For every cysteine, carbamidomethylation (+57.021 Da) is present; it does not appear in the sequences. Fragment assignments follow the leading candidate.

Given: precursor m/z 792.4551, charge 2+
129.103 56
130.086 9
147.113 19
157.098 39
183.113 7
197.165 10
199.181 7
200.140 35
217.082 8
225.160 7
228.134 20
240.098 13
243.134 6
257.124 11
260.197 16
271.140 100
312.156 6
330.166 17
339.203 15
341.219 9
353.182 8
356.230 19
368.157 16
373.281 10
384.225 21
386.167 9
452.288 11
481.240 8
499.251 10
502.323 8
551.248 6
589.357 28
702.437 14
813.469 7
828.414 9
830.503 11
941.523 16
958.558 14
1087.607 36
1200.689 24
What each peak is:
mz,ion
271.140,b3
129.103,a2
157.098,b2
1087.607,y9
200.140,int NL-CO
589.357,y5
1200.689,y10
384.225,b4
228.134,int NL
147.113,y1
356.230,a4
330.166,int ISE
368.157,int EQQ-H2O
260.197,y2
941.523,y8-NH3
702.437,y6
958.558,y8
830.503,y7
257.124,int QQ
373.281,y3
499.251,int LEQQ
386.167,int EQQ
130.086,y1-NH3
341.219,int NLL
502.323,y4
217.082,int SE
813.469,y7-NH3
243.134,int LE
312.156,int ISE-H2O
Sequences that fit:
#1 GVNLLEQQISEIIK	secure
Precursor mass error: +1.7 ppm; Explained intensity: 86%; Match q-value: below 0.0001; Stretches of unproven order: G1-V2

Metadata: Sample details: material: cell pellet. Protease used: trypsin. Recorded on Q Exactive.